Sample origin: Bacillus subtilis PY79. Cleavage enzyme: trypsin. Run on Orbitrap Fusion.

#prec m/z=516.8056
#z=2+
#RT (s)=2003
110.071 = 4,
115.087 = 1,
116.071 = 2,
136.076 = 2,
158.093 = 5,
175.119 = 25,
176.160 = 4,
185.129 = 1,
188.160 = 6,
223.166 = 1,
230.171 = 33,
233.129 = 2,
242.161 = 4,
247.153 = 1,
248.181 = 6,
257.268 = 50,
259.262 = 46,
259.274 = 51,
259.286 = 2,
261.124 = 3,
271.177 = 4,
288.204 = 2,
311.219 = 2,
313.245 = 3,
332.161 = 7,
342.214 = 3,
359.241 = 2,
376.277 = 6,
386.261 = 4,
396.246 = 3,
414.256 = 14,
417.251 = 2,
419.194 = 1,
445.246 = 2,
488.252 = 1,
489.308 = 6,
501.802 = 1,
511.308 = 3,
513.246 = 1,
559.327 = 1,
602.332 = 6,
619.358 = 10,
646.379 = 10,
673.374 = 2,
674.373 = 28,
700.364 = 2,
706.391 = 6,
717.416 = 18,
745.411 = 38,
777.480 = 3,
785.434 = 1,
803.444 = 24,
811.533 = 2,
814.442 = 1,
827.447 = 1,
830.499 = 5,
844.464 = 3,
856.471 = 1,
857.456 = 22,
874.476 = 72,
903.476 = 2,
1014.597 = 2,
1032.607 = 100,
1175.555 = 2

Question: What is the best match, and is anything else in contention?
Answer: [+229.1629]-PSPYAIR (confidence 0.99)

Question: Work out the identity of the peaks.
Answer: 136.076 (Imm-Y); 158.093 (y1-NH3); 175.119 (y1); 230.171 (whole tag); 271.177 (y2-NH3); 288.204 (y2); 332.161 (internal PYA); 342.214 (y3-NH3); 359.241 (y3); 386.261 (a2); 396.246 (b2-H2O); 414.256 (b2); 419.194 (internal SPYA); 445.246 (internal PYAI); 511.308 (b3); 602.332 (y5-NH3); 619.358 (y5); 646.379 (a4); 674.373 (b4); 706.391 (y6); 717.416 (a5); 745.411 (b5); 1032.607 (prec)

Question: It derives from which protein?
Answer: Spore germination lipase LipC (lipC, P42969), residues 126 to 132.

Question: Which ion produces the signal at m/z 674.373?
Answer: Ion b4 is the peak at m/z 674.373: the first 4 residues (PSPY), charge 1+.

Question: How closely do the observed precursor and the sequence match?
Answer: We calculate m/z 516.8056, so the error is 0.0 ppm.

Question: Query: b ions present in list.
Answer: b2, b3, b4 and b5.